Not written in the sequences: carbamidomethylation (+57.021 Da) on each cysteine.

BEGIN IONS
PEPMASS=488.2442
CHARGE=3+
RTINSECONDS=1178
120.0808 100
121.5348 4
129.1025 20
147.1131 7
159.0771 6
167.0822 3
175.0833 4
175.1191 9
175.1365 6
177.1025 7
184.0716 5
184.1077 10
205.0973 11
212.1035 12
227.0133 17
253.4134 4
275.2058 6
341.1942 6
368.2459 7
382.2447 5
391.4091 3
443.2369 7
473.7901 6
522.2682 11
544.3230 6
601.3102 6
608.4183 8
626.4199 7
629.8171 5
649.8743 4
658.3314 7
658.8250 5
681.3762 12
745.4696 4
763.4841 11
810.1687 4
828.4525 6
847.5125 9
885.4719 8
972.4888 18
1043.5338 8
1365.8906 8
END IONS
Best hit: FGGSAASGFHQQLR (high, 99%)
Elemental formula: C64H95N21O19; Precursor error: -0.4 ppm; Share of listed intensity explained: 57%; Bond coverage: 10 of 13; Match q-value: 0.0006; From protein: Histone acetyltransferase KAT6A (KAT6A, Q92794); Position in protein: 135-148; Protein's organism: Homo sapiens; Measured neutral mass: 1461.711 Da; Order not fixed by the main ion series: S4-A5, Q11-L13
Peak assignments:
ion	m/z
y1	175.1191
y4	544.3230
y5	681.3762
y5 2+	341.1942
y6	828.4525
y7	885.4719
y7 2+	443.2369
y8	972.4888
y9	1043.5338
y9 2+	522.2682
y11 2+	601.3102
y12 2+	629.8171
y13 2+	658.3314
b2	205.0973
a2	177.1025
internal-SA	159.0771
imm F	120.0808

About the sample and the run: Species: Homo sapiens. Sample details: treatment: bait: KAT6A-P300 fusion. Peptides were produced with trypsin as the protease. For these measurements the instrument was Orbitrap Exploris 480 and fragmentation was done by HCD.